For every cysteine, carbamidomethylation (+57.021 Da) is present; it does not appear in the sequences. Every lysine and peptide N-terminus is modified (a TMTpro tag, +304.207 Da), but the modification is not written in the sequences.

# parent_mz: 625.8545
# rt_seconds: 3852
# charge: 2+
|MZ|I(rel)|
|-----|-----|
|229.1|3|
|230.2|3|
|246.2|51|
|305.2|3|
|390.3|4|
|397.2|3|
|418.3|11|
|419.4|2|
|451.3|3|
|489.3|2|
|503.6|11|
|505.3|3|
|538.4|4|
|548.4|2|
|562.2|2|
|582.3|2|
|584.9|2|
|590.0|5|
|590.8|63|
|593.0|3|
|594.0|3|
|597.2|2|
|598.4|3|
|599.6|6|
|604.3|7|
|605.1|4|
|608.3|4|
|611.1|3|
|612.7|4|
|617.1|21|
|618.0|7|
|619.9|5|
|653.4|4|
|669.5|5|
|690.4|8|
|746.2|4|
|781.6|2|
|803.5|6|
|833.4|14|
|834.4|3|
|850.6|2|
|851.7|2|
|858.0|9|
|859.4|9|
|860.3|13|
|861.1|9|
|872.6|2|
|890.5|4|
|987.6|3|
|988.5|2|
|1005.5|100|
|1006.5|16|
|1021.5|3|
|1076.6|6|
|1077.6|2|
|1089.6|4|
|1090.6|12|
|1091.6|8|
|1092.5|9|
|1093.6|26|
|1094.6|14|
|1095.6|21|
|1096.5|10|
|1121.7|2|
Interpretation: LSGQLSDAR (confident, 99%)
Mods: only the fixed ones
Precursor mass error: -0.5 ppm
Taxon: Homo sapiens
Neutral mass: 1249.694 Da
Residues the ladder does not order: none
Matched peaks:
229.1: y2-17
246.2: y2
390.3: a1
418.3: b1
419.4: b1 isotope
505.3: b2
562.2: b3
617.1: prec-18^2+
690.4: b4
803.5: b5
833.4: y8
834.4: y8 isotope
890.5: b6
987.6: b7-18
1005.5: b7
1006.5: b7 isotope
1076.6: b8
1077.6: b8 isotope

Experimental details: Sample: Homo sapiens. Sample details: strain: HEK293; material: streptavidin pulldown of cell lysate; extract: biotinylated proteins (BASU proximity labelling, streptavidin enrichment); mixed conditions: ZIKV sfRNA-BoxB or control RNA motif, Zika virus or mock infection. Protease used: trypsin. Acquisition details: instrument Q Exactive HF, fragmentation CID. MS2 resolution: low (0.5 m/z tolerance).